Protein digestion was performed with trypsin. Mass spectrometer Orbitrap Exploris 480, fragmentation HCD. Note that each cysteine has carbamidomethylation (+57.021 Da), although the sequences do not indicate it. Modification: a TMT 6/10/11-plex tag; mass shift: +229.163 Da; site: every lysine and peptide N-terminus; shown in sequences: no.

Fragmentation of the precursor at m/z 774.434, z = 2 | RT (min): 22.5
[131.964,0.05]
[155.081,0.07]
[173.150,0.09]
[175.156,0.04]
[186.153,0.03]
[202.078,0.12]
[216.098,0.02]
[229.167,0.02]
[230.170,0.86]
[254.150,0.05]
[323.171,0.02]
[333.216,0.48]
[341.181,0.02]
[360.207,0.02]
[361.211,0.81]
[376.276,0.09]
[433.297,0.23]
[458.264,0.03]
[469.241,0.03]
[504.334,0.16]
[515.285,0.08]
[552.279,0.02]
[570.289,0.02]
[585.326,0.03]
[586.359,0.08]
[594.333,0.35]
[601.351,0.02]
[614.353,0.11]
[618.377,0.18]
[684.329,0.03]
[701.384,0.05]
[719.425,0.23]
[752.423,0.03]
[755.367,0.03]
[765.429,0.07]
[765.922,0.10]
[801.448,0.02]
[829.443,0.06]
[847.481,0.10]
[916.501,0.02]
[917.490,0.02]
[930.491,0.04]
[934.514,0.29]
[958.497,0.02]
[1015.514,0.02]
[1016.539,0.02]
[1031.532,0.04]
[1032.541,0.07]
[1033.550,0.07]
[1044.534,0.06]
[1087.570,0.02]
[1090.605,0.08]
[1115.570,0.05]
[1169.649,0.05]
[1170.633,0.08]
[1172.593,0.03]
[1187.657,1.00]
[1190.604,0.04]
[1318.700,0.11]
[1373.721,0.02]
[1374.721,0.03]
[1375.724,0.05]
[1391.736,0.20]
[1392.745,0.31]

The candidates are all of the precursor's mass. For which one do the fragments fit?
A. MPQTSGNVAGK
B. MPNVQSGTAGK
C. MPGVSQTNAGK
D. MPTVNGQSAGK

Choice C (MPGVSQTNAGK). b and y ions matched: 11 for A, 11 for B, 20 for C and 13 for D.

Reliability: 99%
What each peak is:
376.276: y1+ +K
433.297: y2+ +G
504.334: y3+ +A
618.377: y4+ +N
719.425: y5+ +T
847.481: y6+ +Q
934.514: y7+ +S
1090.605: y9+ +GV
1187.657: y10+ +P
594.333: y10++
361.211: b1+ +M
458.264: b2+ +P
515.285: b3+ +G
614.353: b4+ +V
701.384: b5+ +S
829.443: b6+ +Q
930.491: b7+ +T
1044.534: b8+ +N
1115.570: b9+ +A
1172.593: b10+ +G
601.351: y4-NH3+
916.501: y7-H2O+
917.490: y7-NH3+
1169.649: y10-H2O+
1170.633: y10-NH3+
585.326: y10-H2O++
333.216: a1+
586.359: a4+
801.448: a6+
1016.539: a8+
1087.570: a9+
765.429: prec-H2O++
765.922: prec-NH3++
155.081: int PG
216.098: int SQ
254.150: int PGV
341.181: int PGVS
469.241: int PGVSQ
570.289: int PGVSQT
230.170: tag ion